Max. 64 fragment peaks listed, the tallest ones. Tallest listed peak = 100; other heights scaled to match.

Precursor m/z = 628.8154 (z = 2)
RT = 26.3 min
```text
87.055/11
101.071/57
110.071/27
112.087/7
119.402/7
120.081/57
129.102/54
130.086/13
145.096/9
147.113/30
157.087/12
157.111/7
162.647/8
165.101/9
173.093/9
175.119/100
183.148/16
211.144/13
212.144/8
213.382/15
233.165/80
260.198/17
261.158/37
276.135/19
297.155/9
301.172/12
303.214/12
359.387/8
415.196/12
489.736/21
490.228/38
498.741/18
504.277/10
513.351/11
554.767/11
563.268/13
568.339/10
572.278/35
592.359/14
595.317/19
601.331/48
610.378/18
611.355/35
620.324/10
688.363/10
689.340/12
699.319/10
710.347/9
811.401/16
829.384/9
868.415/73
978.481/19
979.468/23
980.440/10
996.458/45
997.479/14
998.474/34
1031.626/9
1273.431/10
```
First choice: IFQGTDYEKR
ID confidence: 99%
PTMs: none | Formula: C56H85N15O18 | Precursor error: -2.7 ppm | Matched intensity: 51% | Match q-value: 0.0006 | Observed mass: 1255.616 Da | Stretches of unproven order: Y7-E8
Interpreted peaks:
```text
87.055/11 n/a
101.071/57 immonium Q
110.071/27 n/a
112.087/7 immonium R-17
119.402/7 n/a
120.081/57 immonium F
129.102/54 n/a
130.086/13 n/a
145.096/9 n/a
147.113/30 n/a
157.087/12 n/a
157.111/7 n/a
162.647/8 n/a
165.101/9 n/a
173.093/9 n/a
175.119/100 y1
183.148/16 n/a
211.144/13 n/a
212.144/8 n/a
213.382/15 n/a
233.165/80 a2
260.198/17 n/a
261.158/37 b2
276.135/19 int(FQ)
297.155/9 n/a
301.172/12 n/a
303.214/12 y2
359.387/8 n/a
415.196/12 n/a
489.736/21 y8-18^2
490.228/38 y8-17^2
498.741/18 y8^2
504.277/10 n/a
513.351/11 n/a
554.767/11 n/a
563.268/13 y9-18^2
568.339/10 n/a
572.278/35 y9^2
592.359/14 n/a
595.317/19 y4
601.331/48 n/a
610.378/18 n/a
611.355/35 n/a
620.324/10 n/a
688.363/10 n/a
689.340/12 n/a
699.319/10 n/a
710.347/9 y5
811.401/16 y6
829.384/9 n/a
868.415/73 y7
978.481/19 n/a
979.468/23 n/a
980.440/10 n/a
996.458/45 y8
997.479/14 n/a
998.474/34 n/a
1031.626/9 n/a
1273.431/10 n/a
```

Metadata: This one is from Maribacter sp. MAR_2009_72. Recorded for this sample: strain: MAR_2009_72 (DSM 29384); material: cells; medium: HaHa_100V with 0.3 g/L casamino acids; treatment: galactose; dose: 2 g/L; time: harvest at OD600 0.25. Enzyme used for proteolysis: trypsin. Recorded with HCD fragmentation (instrument: Q Exactive HF).